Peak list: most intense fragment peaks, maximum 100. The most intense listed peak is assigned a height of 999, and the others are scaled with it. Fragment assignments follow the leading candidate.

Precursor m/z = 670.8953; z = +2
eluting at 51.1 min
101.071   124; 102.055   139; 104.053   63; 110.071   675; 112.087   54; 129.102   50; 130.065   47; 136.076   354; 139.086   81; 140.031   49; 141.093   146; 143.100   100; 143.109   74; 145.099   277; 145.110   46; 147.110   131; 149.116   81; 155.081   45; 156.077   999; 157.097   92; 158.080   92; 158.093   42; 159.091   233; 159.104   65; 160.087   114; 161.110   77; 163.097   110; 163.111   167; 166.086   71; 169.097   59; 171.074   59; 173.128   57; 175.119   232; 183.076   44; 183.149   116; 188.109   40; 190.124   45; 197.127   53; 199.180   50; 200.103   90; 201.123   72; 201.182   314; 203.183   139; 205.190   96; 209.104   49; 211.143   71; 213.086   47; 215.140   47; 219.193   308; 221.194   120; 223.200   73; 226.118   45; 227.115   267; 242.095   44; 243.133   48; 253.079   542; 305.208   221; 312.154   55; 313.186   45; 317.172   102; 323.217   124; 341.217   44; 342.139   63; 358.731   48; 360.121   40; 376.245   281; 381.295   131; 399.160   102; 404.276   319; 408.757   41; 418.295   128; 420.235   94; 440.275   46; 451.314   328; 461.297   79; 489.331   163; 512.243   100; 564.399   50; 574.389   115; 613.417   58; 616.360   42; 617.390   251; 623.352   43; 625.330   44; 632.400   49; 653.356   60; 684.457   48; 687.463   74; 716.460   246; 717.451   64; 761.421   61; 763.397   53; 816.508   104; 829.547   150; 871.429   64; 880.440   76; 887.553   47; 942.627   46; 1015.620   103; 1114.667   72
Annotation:
  101.071 imm(Q)
  110.071 imm(H)
  156.077 y1
  209.104 y2-H2O
  227.115 y2
  341.217 int. IQV
  342.139 y3
  376.245 b1
  399.160 y4
  489.331 b2
  512.243 y5
  617.390 b3
  625.330 y6
  716.460 b4
  829.547 b5
  942.627 b6
  1114.667 b8
Leading candidate: [+304.2054]-AIQVILGDAH
Probability correct: 0.99
Mods: an iTRAQ 8-plex tag on the N-terminus
Formula: C53[13C]7H101N16[15N]O17
Calculated monoisotopic mass: 1339.7767 Da
Matched intensity: 30%
Cleavages seen: 9 of 9
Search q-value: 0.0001
Protein's organism: Penaeus vannamei
Peptide ends: one end was not made by the enzyme
Order not fixed by the main ion series: none

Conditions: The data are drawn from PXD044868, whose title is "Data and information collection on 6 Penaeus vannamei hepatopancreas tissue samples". Sample: Penaeus vannamei. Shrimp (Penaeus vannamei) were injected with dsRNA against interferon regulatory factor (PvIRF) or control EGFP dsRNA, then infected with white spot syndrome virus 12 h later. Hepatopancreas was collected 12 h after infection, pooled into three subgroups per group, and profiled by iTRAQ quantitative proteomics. The protease used was trypsin. What were the spectra measured on? Q Exactive HF.